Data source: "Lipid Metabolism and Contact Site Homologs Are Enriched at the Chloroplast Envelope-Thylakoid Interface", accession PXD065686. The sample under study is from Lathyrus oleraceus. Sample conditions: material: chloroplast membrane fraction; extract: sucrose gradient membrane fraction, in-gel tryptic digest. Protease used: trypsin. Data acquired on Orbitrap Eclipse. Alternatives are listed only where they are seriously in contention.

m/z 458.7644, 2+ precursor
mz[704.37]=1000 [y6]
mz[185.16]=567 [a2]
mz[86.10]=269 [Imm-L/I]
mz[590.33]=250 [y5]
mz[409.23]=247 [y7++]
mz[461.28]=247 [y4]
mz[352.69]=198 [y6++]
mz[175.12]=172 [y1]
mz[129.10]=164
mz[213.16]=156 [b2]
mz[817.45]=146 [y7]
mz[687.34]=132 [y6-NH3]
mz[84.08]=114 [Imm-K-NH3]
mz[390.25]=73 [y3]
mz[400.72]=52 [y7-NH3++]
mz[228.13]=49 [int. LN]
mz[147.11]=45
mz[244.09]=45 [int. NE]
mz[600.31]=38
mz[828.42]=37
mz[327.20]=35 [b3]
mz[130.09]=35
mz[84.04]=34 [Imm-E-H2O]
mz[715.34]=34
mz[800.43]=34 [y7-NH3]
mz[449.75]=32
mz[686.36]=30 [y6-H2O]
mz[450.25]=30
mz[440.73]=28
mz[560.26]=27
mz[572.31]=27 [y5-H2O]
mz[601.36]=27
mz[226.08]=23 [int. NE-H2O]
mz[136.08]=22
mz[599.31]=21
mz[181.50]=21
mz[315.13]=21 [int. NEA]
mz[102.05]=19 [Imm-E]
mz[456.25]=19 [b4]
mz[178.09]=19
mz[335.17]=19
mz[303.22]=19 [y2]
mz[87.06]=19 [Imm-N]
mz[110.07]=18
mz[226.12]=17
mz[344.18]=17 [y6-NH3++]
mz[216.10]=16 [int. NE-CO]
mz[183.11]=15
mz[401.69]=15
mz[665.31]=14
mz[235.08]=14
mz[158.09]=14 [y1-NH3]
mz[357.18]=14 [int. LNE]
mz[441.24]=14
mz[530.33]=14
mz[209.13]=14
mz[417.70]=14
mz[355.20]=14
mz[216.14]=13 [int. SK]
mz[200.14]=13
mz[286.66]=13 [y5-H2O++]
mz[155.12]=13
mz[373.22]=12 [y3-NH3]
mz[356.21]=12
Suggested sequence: VLNEASKR
P(correct): 99%
Formula: C38H69N13O13
Error: +0.5 ppm
Bonds covered: 7 of 7
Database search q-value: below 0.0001
Source protein: Pentatricopeptide repeat-containing protein (KIW84_041768, A0A9D5APR3)
Protein positions: 687-694
Organism: Pisum sativum
Neutral mass: 915.514 Da
Order not fixed by the main ion series: none